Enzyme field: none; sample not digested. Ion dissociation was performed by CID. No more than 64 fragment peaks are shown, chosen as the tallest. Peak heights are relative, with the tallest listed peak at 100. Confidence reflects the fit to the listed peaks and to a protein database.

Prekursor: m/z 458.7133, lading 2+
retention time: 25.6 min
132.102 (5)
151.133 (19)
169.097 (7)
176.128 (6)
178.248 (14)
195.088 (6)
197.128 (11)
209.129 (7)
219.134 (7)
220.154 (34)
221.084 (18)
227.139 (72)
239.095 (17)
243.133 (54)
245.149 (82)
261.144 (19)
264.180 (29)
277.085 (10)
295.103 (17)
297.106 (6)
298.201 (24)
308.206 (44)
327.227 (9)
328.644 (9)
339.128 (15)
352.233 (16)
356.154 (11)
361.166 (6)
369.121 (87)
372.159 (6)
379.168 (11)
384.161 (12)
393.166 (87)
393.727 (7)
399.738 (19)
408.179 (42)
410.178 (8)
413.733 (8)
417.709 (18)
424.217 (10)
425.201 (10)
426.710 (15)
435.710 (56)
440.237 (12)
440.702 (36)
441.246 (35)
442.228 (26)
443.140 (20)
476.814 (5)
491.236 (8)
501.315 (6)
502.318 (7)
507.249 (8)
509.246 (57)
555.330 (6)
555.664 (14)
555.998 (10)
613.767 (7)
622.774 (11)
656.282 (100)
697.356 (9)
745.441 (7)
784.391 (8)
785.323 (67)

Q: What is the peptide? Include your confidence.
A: GHSGAVM(ox)EL [0.99]

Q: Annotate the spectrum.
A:
y1	132.102
b2	195.088
y2-H2O	243.133
y2	261.144
b7²⁺	328.644
b8-H2O²⁺	384.161
b8²⁺	393.166
y3	408.179
b5	410.178
b6-H2O	491.236
y4	507.249
b6	509.246
b7	656.282
b8	785.323

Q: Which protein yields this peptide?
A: U5 small nuclear ribonucleoprotein 40 kDa protein (SNRNP40, Q96DI7), residues 107 to 115.